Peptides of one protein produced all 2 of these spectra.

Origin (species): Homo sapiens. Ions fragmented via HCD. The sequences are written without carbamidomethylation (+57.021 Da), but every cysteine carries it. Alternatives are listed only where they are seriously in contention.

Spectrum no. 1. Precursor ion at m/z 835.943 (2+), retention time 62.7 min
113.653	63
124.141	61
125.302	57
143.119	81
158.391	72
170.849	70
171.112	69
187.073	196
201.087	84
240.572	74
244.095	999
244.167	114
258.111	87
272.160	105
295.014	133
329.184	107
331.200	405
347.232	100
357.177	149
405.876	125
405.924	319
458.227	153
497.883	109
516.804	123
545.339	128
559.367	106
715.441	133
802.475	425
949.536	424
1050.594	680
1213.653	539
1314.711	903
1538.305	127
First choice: DAGLTYTFSGLTLSPK - confident
Peaks accounted for:
b2 187.073
b3 244.095
y2 244.167
int(GLT) 272.160
a4 329.184
y3 331.200
b4 357.177
b5 458.227
y5 545.339
y7 715.441
y8 802.475
y9 949.536
y10 1050.594
y11 1213.653
y12 1314.711

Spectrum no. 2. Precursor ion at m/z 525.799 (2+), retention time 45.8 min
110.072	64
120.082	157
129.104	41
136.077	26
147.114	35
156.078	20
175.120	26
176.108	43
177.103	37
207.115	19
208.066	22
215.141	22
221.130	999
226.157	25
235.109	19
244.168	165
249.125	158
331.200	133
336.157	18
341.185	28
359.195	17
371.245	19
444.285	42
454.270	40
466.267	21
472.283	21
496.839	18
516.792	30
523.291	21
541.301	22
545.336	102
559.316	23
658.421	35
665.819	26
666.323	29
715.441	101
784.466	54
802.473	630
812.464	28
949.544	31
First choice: TFSGLTLSPK - confident
Peaks accounted for:
immonium F 120.082
y1-H2O 129.104
y1 147.114
int(FS-CO) 207.115
int(LT) 215.141
a2 221.130
y2-H2O 226.157
int(FS) 235.109
y2 244.168
b2 249.125
y3 331.200
b3 336.157
int(SGLT) 359.195
y4 444.285
y9-H2O 2+ 466.267
parent-H2O 2+ 516.792
y5 545.336
y6 658.421
y7 715.441
y8-H2O 784.466
y8 802.473
y9 949.544

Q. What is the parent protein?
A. DNA oxidative demethylase ALKBH2 (ALKBH2, Q6NS38).

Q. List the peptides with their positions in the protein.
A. DAGLTYTFSGLTLSPK (117-132), TFSGLTLSPK (123-132).

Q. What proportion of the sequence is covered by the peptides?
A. Coverage: 16 of 261 residues, 6%.